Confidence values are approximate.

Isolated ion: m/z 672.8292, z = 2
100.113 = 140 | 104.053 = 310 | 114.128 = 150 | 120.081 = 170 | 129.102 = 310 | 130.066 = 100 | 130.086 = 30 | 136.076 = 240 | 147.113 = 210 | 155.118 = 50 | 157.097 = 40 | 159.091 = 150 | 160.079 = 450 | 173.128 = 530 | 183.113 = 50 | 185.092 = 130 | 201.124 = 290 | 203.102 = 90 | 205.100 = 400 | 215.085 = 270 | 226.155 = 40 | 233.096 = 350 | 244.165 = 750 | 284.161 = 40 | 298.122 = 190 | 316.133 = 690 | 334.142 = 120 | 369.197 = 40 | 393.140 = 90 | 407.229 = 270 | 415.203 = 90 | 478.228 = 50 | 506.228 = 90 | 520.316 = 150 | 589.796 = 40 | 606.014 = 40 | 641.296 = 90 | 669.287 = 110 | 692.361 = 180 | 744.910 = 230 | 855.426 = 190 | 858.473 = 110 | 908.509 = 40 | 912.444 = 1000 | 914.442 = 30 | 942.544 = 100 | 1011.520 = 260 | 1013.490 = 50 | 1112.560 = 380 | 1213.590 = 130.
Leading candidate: MTTVGYGDIYPK - 99%
PTMs: none; Elemental formula: C61H93N13O19S; Explained intensity: 74%; Backbone bonds with an ion: 9 of 11; Measured neutral mass: 1343.644 Da
Ions assigned: 147.11 y(1), 244.17 y(2), 407.23 y(3), 520.32 y(4), 692.36 y(6), 855.43 y(7), 912.44 y(8), 1011.52 y(9), 1112.56 y(10), 233.10 b(2), 334.14 b(3), 129.10 y(1)-H2O, 130.09 y(1)-NH3, 226.16 y(2)-H2O, 215.09 b(2)-H2O, 316.13 b(3)-H2O, 415.20 b(4)-H2O, 205.10 a(2), 157.10 VG internal, 173.13 TV-CO internal, 183.11 TV-H2O internal, 185.09 TT-H2O internal, 201.12 TV internal, 203.10 TT internal, 393.14 GYGD internal, 104.05 imm. M, 136.08 imm. Y

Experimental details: Organism(s): Mus musculus. Conditions of this sample: material: brain. Proteins were proteolysed with trypsin. Data were collected on Q Exactive.